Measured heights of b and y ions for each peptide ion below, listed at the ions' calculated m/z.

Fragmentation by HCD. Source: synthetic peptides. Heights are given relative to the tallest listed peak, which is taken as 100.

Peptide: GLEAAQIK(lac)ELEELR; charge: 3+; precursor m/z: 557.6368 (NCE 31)
171.113 <91.26> [b(2)+]
175.119 <41.02> [y(1)+]
288.203 <29.47> [y(2)+]
300.155 <26.68> [b(3)+]
330.190 <5.00> [y(5)++]
371.193 <9.22> [b(4)+]
417.246 <35.55> [y(3)+]
442.248 <18.70> [b(8)++]
494.769 <10.69> [y(7)++]
506.769 <1.12> [b(9)++]
546.288 <62.06> [y(4)+]
551.311 <9.74> [y(8)++]
570.288 <9.36> [b(6)+]
615.340 <0.96> [y(9)++]
650.859 <4.13> [y(10)++]
659.372 <63.33> [y(5)+]
683.372 <17.35> [b(7)+]
788.415 <100.00> [y(6)+]
883.488 <5.72> [b(8)+]
988.531 <44.60> [y(7)+]
1012.531 <2.48> [b(9)+]
1101.615 <23.99> [y(8)+]
1229.674 <9.67> [y(9)+]
1300.711 <1.24> [y(10)+]

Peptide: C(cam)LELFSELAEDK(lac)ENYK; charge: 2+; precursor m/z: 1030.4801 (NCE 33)
147.113 <93.90> [y(1)+]
310.176 <82.94> [y(2)+]
424.219 <100.00> [y(3)+]
553.262 <73.87> [y(4)+]
753.378 <70.84> [y(5)+]
868.405 <28.09> [y(6)+]
997.447 <62.28> [y(7)+]
1068.484 <60.41> [y(8)+]
1181.568 <29.73> [y(9)+]

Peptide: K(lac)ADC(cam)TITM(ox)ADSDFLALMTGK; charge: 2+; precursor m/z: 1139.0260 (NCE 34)
147.113 <38.48> [y(1)+]
272.160 <52.10> [b(2)+]
305.182 <33.76> [y(3)+]
387.187 <100.00> [b(3)+]
436.222 <23.91> [y(4)+]
549.307 <33.37> [y(5)+]
620.344 <47.39> [y(6)+]
1197.582 <27.59> [y(11)+]

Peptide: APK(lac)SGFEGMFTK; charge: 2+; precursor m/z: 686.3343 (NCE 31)
147.113 <30.42> [y(1)+]
169.097 <17.90> [b(2)+]
248.160 <32.06> [y(2)+]
369.213 <70.56> [b(3)+]
395.193 <3.00> [b(7)++]
395.229 <21.09> [y(3)+]
456.245 <16.55> [b(4)+]
489.223 <1.66> [b(9)++]
526.269 <6.30> [y(4)+]
583.291 <21.31> [y(5)+]
602.289 <9.36> [y(10)++]
613.282 <1.07> [b(11)++]
650.816 <100.00> [y(11)++]
660.335 <7.90> [b(6)+]
712.333 <10.89> [y(6)+]
846.399 <7.47> [b(8)+]
859.402 <5.80> [y(7)+]
916.423 <34.18> [y(8)+]
977.440 <4.64> [b(9)+]
1003.455 <64.45> [y(9)+]
1203.571 <27.03> [y(10)+]
1300.624 <1.36> [y(11)+]

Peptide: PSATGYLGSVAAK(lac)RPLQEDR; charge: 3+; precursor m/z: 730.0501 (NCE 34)
175.119 <100.00> [y(1)+]
185.092 <36.06> [b(2)+]
256.129 <10.62> [b(3)+]
357.177 <14.32> [b(4)+]
690.346 <13.65> [b(7)+]
749.902 <50.20> [y(13)++]
757.384 <10.72> [y(6)+]
806.444 <41.63> [y(14)++]
916.487 <61.72> [y(16)++]
967.010 <40.01> [y(17)++]
1002.529 <47.22> [y(18)++]
1004.505 <67.19> [b(11)+]
1046.045 <61.23> [y(19)++]

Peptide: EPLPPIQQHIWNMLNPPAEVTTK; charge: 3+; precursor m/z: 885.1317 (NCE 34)
147.113 <10.58> [y(1)+]
227.103 <9.42> [b(2)+]
248.160 <10.18> [y(2)+]
340.187 <4.68> [b(3)+]
349.208 <8.89> [y(3)+]
421.735 <15.72> [y(8)++]
448.277 <6.43> [y(4)+]
577.319 <5.81> [y(5)+]
577.322 <5.81> [b(10)++]
648.356 <3.50> [y(6)+]
745.409 <27.32> [y(7)+]
842.462 <100.00> [y(8)+]
903.493 <4.17> [b(8)+]
956.505 <21.72> [y(9)+]
1069.589 <8.01> [y(10)+]
1153.636 <2.75> [b(10)+]
1157.604 <11.38> [y(20)++]
1314.672 <6.90> [y(12)+]
1500.752 <4.31> [y(13)+]

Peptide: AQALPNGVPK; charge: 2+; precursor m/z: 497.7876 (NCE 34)
147.113 <13.53> [y(1)+]
200.103 <100.00> [b(2)+]
244.166 <65.62> [y(2)+]
271.140 <79.54> [b(3)+]
306.179 <10.02> [y(6)++]
343.234 <1.87> [y(3)+]
384.224 <1.65> [b(4)+]
400.255 <5.48> [y(4)+]
481.277 <7.90> [b(5)+]
595.320 <6.81> [b(6)+]
611.351 <93.60> [y(6)+]
652.341 <3.37> [b(7)+]
724.435 <20.85> [y(7)+]
795.472 <57.86> [y(8)+]

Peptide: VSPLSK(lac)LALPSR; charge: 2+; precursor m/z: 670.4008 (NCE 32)
175.119 <100.00> [y(1)+]
187.108 <28.64> [b(2)+]
262.151 <12.26> [y(2)+]
359.204 <48.32> [y(3)+]
397.245 <17.27> [b(4)+]
472.282 <19.38> [y(8)++]
472.288 <19.38> [y(4)+]
528.824 <1.18> [y(9)++]
543.325 <29.44> [y(5)+]
577.351 <92.68> [y(10)++]
583.345 <2.94> [b(11)++]
620.867 <2.99> [y(11)++]
656.409 <16.04> [y(6)+]
684.393 <1.05> [b(6)+]
856.525 <15.32> [y(7)+]
868.514 <1.94> [b(8)+]
943.557 <37.21> [y(8)+]
981.598 <2.19> [b(9)+]
1056.641 <6.65> [y(9)+]
1078.651 <1.83> [b(10)+]
1153.694 <11.74> [y(10)+]

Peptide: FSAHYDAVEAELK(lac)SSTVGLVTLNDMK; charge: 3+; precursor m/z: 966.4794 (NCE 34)
147.113 <36.87> [y(1)+]
278.153 <33.67> [y(2)+]
393.180 <21.66> [y(3)+]
507.223 <20.64> [y(4)+]
546.243 <12.85> [b(10)++]
606.267 <13.24> [b(5)+]
620.307 <29.30> [y(5)+]
721.355 <69.58> [y(6)+]
792.331 <28.52> [b(7)+]
820.423 <35.16> [y(7)+]
891.400 <51.32> [b(8)+]
933.507 <17.64> [y(8)+]
990.529 <100.00> [y(9)+]
1020.442 <32.91> [b(9)+]
1089.597 <41.26> [y(10)+]
1091.479 <35.67> [b(10)+]
1220.522 <58.30> [b(11)+]
1333.606 <64.36> [b(12)+]
1364.709 <38.01> [y(13)+]

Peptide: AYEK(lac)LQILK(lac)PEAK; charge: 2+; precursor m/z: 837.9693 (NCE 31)
147.113 <31.47> [y(1)+]
218.150 <31.23> [y(2)+]
235.108 <60.94> [b(2)+]
364.150 <10.55> [b(3)+]
379.226 <3.18> [y(6)++]
403.208 <1.11> [b(6)++]
444.245 <100.00> [y(4)+]
556.340 <8.69> [y(9)++]
564.266 <22.62> [b(4)+]
644.361 <37.33> [y(5)+]
677.350 <17.31> [b(5)+]
757.445 <20.53> [y(6)+]
805.409 <3.28> [b(6)+]
870.529 <13.92> [y(7)+]
918.493 <7.12> [b(7)+]
998.588 <22.44> [y(8)+]
1111.672 <19.12> [y(9)+]
1311.788 <1.89> [y(10)+]
1328.746 <2.20> [b(10)+]
1440.831 <0.61> [y(11)+]
1457.789 <2.71> [b(11)+]

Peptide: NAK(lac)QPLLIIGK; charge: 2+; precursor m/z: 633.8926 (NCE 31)
147.113 <18.59> [y(1)+]
186.087 <22.47> [b(2)+]
204.134 <31.57> [y(2)+]
272.197 <0.59> [y(5)++]
317.218 <30.30> [y(3)+]
386.203 <55.03> [b(3)+]
430.302 <21.50> [y(4)+]
514.262 <2.50> [b(4)+]
532.329 <0.84> [b(9)++]
543.386 <13.93> [y(5)+]
611.315 <2.17> [b(5)+]
656.471 <4.39> [y(6)+]
724.399 <2.15> [b(6)+]
753.523 <100.00> [y(7)+]
837.483 <5.19> [b(7)+]
881.582 <13.15> [y(8)+]
950.567 <2.42> [b(8)+]
1081.698 <11.00> [y(9)+]

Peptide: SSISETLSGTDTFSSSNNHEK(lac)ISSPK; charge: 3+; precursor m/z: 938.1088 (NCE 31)
147.113 <50.68> [y(1)+]
175.071 <33.84> [b(2)+]
244.166 <92.63> [y(2)+]
288.155 <36.04> [b(3)+]
331.198 <22.16> [y(3)+]
418.230 <100.00> [y(4)+]
531.314 <40.97> [y(5)+]
605.278 <28.42> [b(6)+]
613.312 <6.01> [y(10)++]
656.828 <17.48> [y(11)++]
700.344 <18.51> [y(12)++]
718.362 <32.59> [b(7)+]
731.430 <16.98> [y(6)+]
817.394 <40.04> [y(14)++]
860.472 <35.79> [y(7)+]
867.918 <18.74> [y(15)++]
997.531 <8.96> [y(8)+]
1004.466 <97.80> [y(18)++]
1047.982 <81.10> [y(19)++]
1104.524 <40.09> [y(20)++]
1111.574 <5.06> [y(9)+]
1155.048 <7.23> [y(21)++]
1219.570 <3.52> [y(22)++]
1263.086 <55.42> [y(23)++]
1312.649 <22.75> [y(11)+]
1399.681 <29.44> [y(12)+]
1486.713 <57.03> [y(13)+]
1633.782 <48.32> [y(14)+]
1734.829 <4.55> [y(15)+]